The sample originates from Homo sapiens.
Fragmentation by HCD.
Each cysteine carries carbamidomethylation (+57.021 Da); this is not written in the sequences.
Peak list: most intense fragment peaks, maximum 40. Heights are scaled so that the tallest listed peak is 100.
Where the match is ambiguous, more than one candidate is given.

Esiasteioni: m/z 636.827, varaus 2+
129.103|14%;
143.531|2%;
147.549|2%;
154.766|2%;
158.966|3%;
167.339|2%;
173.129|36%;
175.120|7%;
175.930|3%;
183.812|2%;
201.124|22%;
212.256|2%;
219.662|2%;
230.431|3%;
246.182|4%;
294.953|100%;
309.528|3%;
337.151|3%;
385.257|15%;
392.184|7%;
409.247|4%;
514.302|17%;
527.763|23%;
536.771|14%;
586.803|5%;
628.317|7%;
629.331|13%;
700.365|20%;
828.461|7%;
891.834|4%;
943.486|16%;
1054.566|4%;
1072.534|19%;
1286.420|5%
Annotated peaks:
y1 +R	175.120
y3 +PI	385.257
y4 +E	514.302
y5 +D	629.331
y6 +A	700.365
y7 +K	828.461
y8 +D	943.486
y9 +E	1072.534
y9++	536.771
b2 +TV	201.124
y9-H2O++	527.763
a2	173.129
parent-NH3++	628.317
Rank 1: TVEDKADEPIR (99%)
Mods: none | Elemental formula: C53H89N15O21 | Monoisotopic mass: 1271.6357 Da | Neutral mass: 1271.639 Da